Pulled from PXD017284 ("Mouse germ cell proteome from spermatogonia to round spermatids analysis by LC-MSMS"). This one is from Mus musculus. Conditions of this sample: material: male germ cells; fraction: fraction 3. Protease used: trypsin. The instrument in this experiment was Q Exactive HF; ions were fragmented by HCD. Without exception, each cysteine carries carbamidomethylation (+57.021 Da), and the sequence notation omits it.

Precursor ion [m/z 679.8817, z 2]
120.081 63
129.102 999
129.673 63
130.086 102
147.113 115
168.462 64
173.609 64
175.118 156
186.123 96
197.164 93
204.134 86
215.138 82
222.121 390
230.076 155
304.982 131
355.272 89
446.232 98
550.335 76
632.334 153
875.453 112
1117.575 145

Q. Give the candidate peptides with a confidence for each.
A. KLLESGVSVNQGK
Chance of being right: 99%

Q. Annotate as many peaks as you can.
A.
mz,ion
147.113,y1+
204.134,y2+
446.232,y4+
632.334,y6+
875.453,y9+
1117.575,y11+
355.272,b3+
129.102,y1-H2O+
130.086,y1-NH3+
186.123,y2-H2O+

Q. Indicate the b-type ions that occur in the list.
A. b3.

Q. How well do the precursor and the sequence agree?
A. The deviation from the calculated m/z of 679.8855 is -5.6 ppm.